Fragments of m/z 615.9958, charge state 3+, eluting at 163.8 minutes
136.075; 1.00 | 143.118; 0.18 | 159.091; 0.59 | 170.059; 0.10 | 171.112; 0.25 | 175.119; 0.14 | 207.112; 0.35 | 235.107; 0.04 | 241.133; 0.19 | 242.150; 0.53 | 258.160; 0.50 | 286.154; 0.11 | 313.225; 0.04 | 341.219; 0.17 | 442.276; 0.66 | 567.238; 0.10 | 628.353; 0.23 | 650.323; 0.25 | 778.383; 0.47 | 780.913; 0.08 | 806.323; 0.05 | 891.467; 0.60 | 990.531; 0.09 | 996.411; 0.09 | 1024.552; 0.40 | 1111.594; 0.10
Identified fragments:
- y1 +R, 175.119
- y4 +PVA, 442.276
- y5 +W, 628.353
- y9, 1024.552
- y10 +S, 1111.594
- y14^2, 780.913
- b2 +WV, 286.154
- b9, 990.531
- a2, 258.160
- immonium W, 159.091
Rank 1: WVLAQHSPAEVWPVAR [0.90]
Chemical formula: C87H128N24O21
Backbone bonds with an ion: 7 of 15
Taxon: Pseudomonas putida
Residues the ladder does not order: W1-V2, L3-H6, P8-A9, E10-V11, P13-A15
Looks chimeric with: GLAVIQAFQER/2 at m/z 616.34, with b2 171.112, b3 242.150, b4 341.219, y5 650.323, y6 778.383, y7 891.467

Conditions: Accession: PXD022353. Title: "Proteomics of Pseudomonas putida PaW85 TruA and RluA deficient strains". Derived from Pseudomonas putida KT2440. Experimental condition: strain: PaW85 (KT2440 isogenic); material: whole cells; genotype: wild type; medium: M9 glucose + casamino acids; time: mid-log phase. The proteins underwent trypsin digestion. Spectrometer: LTQ Orbitrap XL.